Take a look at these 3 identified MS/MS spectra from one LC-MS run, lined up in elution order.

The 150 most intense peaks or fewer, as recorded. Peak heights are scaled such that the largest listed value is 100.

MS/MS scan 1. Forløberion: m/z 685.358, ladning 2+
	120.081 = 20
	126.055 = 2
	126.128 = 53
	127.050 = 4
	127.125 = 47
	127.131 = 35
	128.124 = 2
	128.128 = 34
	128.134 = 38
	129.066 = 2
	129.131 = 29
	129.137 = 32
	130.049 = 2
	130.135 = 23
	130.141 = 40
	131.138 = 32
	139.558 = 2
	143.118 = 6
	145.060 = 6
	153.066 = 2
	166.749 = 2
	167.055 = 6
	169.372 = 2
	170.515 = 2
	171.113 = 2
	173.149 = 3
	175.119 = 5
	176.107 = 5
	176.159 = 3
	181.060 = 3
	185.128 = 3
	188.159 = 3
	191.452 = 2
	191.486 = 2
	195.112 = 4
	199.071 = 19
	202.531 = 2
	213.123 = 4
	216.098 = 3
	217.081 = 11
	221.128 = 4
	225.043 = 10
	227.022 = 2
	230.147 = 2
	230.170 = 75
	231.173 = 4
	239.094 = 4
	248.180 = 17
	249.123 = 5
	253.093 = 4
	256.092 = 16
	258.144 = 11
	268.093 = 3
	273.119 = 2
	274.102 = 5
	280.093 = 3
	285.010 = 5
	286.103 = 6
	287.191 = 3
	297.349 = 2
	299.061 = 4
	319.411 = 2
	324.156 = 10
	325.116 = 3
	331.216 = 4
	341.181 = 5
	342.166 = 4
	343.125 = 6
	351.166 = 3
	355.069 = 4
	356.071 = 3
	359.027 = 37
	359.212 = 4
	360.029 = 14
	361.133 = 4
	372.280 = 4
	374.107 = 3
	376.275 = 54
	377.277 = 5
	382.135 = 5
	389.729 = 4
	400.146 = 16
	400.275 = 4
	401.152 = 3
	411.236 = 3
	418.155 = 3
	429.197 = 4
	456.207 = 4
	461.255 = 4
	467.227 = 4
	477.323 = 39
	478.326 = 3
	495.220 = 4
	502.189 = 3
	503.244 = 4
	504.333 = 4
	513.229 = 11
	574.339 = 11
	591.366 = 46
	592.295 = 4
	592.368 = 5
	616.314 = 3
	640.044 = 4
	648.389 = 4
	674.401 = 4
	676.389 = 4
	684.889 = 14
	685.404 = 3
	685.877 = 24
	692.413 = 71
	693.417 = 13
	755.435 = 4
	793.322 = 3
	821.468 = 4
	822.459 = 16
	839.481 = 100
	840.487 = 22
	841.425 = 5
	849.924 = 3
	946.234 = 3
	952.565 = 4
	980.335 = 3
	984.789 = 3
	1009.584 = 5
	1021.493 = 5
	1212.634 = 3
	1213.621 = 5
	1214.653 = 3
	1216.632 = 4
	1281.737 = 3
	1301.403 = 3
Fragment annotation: 376.28 is y1, 477.32 is y2, 591.37 is y3, 692.41 is y4, 839.48 is y5, 952.57 is y6, 1009.58 is y7, 145.06 is b2, 274.10 is b3, 361.13 is b4, 418.16 is b5, 574.34 is y3-NH3, 674.40 is y4-H2O, 821.47 is y5-H2O, 822.46 is y5-NH3, 411.24 is y5-H2O 2+, 256.09 is b3-H2O, 343.13 is b4-H2O, 400.15 is b5-H2O, 513.23 is b6-H2O, 143.12 is int(GI-CO), 171.11 is int(GI), 199.07 is int(SE-H2O), 216.10 is int(TN), 217.08 is int(SE), 221.13 is int(FT-CO), 249.12 is int(FT), 258.14 is int(SGI), 120.08 is imm(F), 230.17 is cleaved tag, 126.13 is tag reporter, 127.13 is tag reporter, 127.13 is tag reporter, 128.12 is tag reporter, 128.13 is tag reporter, 128.13 is tag reporter, 129.13 is tag reporter, 129.14 is tag reporter, 130.14 is tag reporter, 130.14 is tag reporter, 131.14 is tag reporter, 231.17 is cleaved tag isotope, 377.28 is y1 isotope, 401.15 is b5-H2O isotope, 478.33 is y2 isotope, 592.37 is y3 isotope, 693.42 is y4 isotope, 840.49 is y5 isotope
Rank 1: GSESGIFTNTK[+229.1629], 99%
Explained intensity: 72%; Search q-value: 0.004; From protein: Fibrinogen alpha chain (FGA, P02671); Protein positions: 548-558

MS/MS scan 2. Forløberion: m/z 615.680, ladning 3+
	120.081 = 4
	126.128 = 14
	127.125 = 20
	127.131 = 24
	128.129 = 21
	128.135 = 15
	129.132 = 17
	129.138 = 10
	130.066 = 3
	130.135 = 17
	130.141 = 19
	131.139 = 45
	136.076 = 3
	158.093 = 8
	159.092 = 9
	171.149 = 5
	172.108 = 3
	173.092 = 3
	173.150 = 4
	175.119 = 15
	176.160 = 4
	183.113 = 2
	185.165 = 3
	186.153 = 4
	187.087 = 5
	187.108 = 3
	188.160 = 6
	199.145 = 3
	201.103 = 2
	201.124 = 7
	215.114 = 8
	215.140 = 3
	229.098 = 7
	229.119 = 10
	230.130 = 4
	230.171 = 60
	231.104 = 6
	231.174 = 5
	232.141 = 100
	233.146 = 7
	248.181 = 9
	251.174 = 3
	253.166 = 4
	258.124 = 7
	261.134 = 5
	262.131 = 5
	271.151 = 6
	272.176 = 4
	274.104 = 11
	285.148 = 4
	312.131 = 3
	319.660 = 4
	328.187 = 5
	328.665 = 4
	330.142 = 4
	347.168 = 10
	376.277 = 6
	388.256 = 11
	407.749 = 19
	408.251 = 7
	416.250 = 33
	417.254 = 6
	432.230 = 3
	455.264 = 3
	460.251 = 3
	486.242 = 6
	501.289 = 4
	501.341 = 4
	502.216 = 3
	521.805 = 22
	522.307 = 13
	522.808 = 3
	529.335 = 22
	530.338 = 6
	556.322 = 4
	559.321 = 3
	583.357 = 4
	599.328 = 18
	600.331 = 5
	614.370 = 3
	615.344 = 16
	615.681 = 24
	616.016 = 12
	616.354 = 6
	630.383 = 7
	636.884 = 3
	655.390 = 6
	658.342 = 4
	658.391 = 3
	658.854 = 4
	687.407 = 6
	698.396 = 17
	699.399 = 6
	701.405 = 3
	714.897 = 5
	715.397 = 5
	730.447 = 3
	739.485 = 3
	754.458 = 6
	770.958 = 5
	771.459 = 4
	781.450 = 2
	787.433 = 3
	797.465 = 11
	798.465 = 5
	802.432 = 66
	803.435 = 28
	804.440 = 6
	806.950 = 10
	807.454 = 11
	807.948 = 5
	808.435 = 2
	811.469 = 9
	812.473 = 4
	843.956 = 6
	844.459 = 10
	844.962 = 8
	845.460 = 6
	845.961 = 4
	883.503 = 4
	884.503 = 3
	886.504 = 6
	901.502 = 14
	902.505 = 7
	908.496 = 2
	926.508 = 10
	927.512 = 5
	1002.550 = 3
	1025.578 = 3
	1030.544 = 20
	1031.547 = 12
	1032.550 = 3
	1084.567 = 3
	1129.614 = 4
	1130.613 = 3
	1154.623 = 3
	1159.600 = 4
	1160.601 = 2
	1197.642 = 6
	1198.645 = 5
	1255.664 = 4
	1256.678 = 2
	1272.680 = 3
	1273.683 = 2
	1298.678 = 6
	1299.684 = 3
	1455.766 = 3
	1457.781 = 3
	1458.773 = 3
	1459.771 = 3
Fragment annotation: 175.12 is y1, 232.14 is y2, 347.17 is y3, 407.75 is y7 2+, 521.81 is y9 2+, 714.90 is y13 2+, 416.25 is b1, 529.34 is b2, 630.38 is b3, 687.41 is b4, 802.43 is b5, 901.50 is b6, 1030.54 is b7, 1129.61 is b8, 806.95 is b12 2+, 158.09 is y1-NH3, 215.11 is y2-NH3, 330.14 is y3-NH3, 486.24 is y4-NH3, 599.33 is y5-NH3, 698.40 is y6-NH3, 797.47 is y7-NH3, 926.51 is y8-NH3, 1025.58 is y9-NH3, 1298.68 is y12-NH3, 388.26 is a1, 501.34 is a2, 1002.55 is a7, 615.34 is prec 3+, 171.15 is int(VV-CO), 199.15 is int(VV), 201.12 is int(VE-CO), 215.14 is int(IT), 229.12 is int(VE), 274.10 is int(TGD), 328.19 is int(VEV), 159.09 is imm(W), 230.17 is cleaved tag, 126.13 is tag reporter, 127.13 is tag reporter, 127.13 is tag reporter, 128.13 is tag reporter, 128.14 is tag reporter, 129.13 is tag reporter, 129.14 is tag reporter, 130.14 is tag reporter, 130.14 is tag reporter, 131.14 is tag reporter, 231.17 is cleaved tag isotope, 233.15 is y2 isotope, 408.25 is y7 2+ isotope, 417.25 is b1 isotope, 522.31 is y9 2+ isotope, 522.81 is y9 2+ 2nd isotope, 530.34 is b2 isotope, 600.33 is y5-NH3 isotope, 615.68 is prec 3+ isotope, 616.02 is prec 3+ 2nd isotope, 616.35 is prec 3+ 3rd isotope, 699.40 is y6-NH3 isotope, 715.40 is y13 2+ isotope, 798.47 is y7-NH3 isotope, 803.44 is b5 isotope, 804.44 is b5 2nd isotope, 807.45 is b12 2+ isotope, 902.51 is b6 isotope, 927.51 is y8-NH3 isotope, 1031.55 is b7 isotope, 1032.55 is b7 2nd isotope, 1130.61 is b8 isotope, 1299.68 is y12-NH3 isotope
Rank 1: [+229.1629]-WITGDVEVVLRDGR with an M+1 precursor, 99%
Explained intensity: 75%; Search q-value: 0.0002; From protein: Polyunsaturated fatty acid 5-lipoxygenase (ALOX5, P09917); Protein positions: 103-116

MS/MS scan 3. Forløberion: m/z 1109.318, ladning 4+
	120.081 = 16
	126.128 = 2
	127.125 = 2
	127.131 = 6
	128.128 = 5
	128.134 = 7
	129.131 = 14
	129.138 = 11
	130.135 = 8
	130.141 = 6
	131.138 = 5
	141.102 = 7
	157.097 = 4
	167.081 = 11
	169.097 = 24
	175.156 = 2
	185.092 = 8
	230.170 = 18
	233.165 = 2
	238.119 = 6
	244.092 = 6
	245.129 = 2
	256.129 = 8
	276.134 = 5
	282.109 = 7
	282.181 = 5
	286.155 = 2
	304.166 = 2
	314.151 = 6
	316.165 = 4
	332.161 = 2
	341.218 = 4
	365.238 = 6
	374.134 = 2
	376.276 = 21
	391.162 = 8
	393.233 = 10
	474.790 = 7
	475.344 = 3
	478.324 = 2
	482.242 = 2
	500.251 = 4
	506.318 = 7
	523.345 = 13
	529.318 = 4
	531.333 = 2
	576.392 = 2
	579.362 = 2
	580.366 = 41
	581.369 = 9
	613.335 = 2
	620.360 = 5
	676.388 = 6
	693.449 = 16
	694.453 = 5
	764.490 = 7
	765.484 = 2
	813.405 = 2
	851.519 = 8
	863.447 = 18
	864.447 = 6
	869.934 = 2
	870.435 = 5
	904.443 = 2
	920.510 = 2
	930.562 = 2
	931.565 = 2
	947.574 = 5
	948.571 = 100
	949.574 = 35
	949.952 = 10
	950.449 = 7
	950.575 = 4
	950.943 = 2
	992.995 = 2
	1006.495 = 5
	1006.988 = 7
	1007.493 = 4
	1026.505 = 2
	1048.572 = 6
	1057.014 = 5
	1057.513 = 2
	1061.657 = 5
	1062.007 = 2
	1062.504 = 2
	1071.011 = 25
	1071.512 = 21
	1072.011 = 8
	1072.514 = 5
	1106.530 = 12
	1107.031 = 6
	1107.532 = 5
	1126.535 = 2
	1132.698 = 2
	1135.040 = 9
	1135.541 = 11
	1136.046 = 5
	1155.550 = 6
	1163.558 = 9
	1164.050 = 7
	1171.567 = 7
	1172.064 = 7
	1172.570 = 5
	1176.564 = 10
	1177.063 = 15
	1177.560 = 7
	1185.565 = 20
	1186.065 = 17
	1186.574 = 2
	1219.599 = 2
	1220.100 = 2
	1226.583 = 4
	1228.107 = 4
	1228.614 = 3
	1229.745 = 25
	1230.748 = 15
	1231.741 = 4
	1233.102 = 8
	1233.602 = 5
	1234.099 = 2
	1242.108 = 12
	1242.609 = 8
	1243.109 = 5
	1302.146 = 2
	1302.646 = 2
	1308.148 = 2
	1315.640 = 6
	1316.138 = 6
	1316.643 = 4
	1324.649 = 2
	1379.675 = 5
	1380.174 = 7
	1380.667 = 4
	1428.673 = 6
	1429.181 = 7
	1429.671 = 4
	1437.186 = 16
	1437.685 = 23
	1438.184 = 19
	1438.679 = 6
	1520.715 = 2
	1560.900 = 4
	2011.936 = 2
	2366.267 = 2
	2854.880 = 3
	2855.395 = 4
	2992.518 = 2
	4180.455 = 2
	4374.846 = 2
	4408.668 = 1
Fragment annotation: 376.28 is y1, 523.35 is y2, 580.37 is y3, 693.45 is y4, 764.49 is y5, 851.52 is y6, 948.57 is y7, 474.79 is y7 2+, 1061.66 is y8, 531.33 is y8 2+, 1132.70 is y9, 1229.75 is y10, 1560.90 is y13, 393.23 is b1, 506.32 is b2, 620.36 is b3, 863.45 is b5, 1026.51 is b6, 1155.55 is b7, 1226.58 is b8, 869.93 is b12 2+, 949.95 is b13 2+, 1006.50 is b14 2+, 1071.01 is b15 2+, 1106.53 is b16 2+, 1135.04 is b17 2+, 1185.57 is b18 2+, 1242.11 is b19 2+, 1315.64 is b20 2+, 1379.68 is b21 2+, 1437.19 is b22 2+, 930.56 is y7-H2O, 1062.01 is b15-H2O 2+, 1126.54 is b17-NH3 2+, 1176.56 is b18-H2O 2+, 1233.10 is b19-H2O 2+, 1428.67 is b22-NH3 2+, 1520.72 is b24-NH3 2+, 365.24 is a1, 478.32 is a2, 141.10 is int(PA-CO), 157.10 is int(PS-CO), 167.08 is int(PS-H2O), 169.10 is int(PA), 185.09 is int(PS), 238.12 is int(PSA-H2O), 244.09 is int(QD), 245.13 is int(FP), 256.13 is int(PSA), 276.13 is int(FQ), 282.18 is int(PAI), 314.15 is int(PSF-H2O), 316.17 is int(FPA), 332.16 is int(PSF), 391.16 is int(FQD), 500.25 is int(PSFPA), 613.34 is int(PSFPAI), 120.08 is imm(F), 230.17 is cleaved tag, 126.13 is tag reporter, 127.13 is tag reporter, 127.13 is tag reporter, 128.13 is tag reporter, 128.13 is tag reporter, 129.13 is tag reporter, 129.14 is tag reporter, 130.14 is tag reporter, 130.14 is tag reporter, 131.14 is tag reporter, 581.37 is y3 isotope, 694.45 is y4 isotope, 864.45 is b5 isotope, 870.44 is b12 2+ isotope, 931.57 is y7-H2O isotope, 949.57 is y7 isotope, 950.45 is b13 2+ isotope, 950.58 is y7 2nd isotope, 950.94 is b13 2+ 2nd isotope, 1006.99 is b14 2+ isotope, 1007.49 is b14 2+ 2nd isotope, 1062.50 is b15-H2O 2+ isotope, 1071.51 is b15 2+ isotope, 1072.01 is b15 2+ 2nd isotope, 1072.51 is b15 2+ 3rd isotope, 1107.03 is b16 2+ isotope, 1107.53 is b16 2+ 2nd isotope, 1135.54 is b17 2+ isotope, 1136.05 is b17 2+ 2nd isotope, 1177.06 is b18-H2O 2+ isotope, 1177.56 is b18-H2O 2+ 2nd isotope, 1186.07 is b18 2+ isotope, 1186.57 is b18 2+ 2nd isotope, 1230.75 is y10 isotope, 1231.74 is y10 2nd isotope, 1233.60 is b19-H2O 2+ isotope, 1234.10 is b19-H2O 2+ 2nd isotope, 1242.61 is b19 2+ isotope, 1243.11 is b19 2+ 2nd isotope, 1316.14 is b20 2+ isotope, 1316.64 is b20 2+ 2nd isotope, 1380.17 is b21 2+ isotope, 1380.67 is b21 2+ 2nd isotope, 1429.18 is b22-NH3 2+ isotope, 1429.67 is b22-NH3 2+ 2nd isotope, 1437.69 is b22 2+ isotope, 1438.18 is b22 2+ 2nd isotope, 1438.68 is b22 2+ 3rd isotope
Rank 1: [+229.1629]-YLNQDYEALRNEC[+57.0215]LEAGTLFQDPSFPAIPSALGFK[+229.1629] with an M+1 precursor, 99%
Explained intensity: 88%; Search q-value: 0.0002; From protein: Calpain-2 catalytic subunit (CAPN2, P17655); Protein positions: 27-61

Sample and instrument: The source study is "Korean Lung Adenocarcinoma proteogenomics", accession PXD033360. The sample material stems from Homo sapiens. Sample conditions: material: lung tissue; clinical group: never-smoker lung adenocarcinoma without EGFR or ALK alteration; extract: tryptic peptides, high-pH reversed-phase fraction, global proteome; fraction: 4. Digestion of the proteins employed trypsin. Instrument and fragmentation method: Q Exactive, HCD.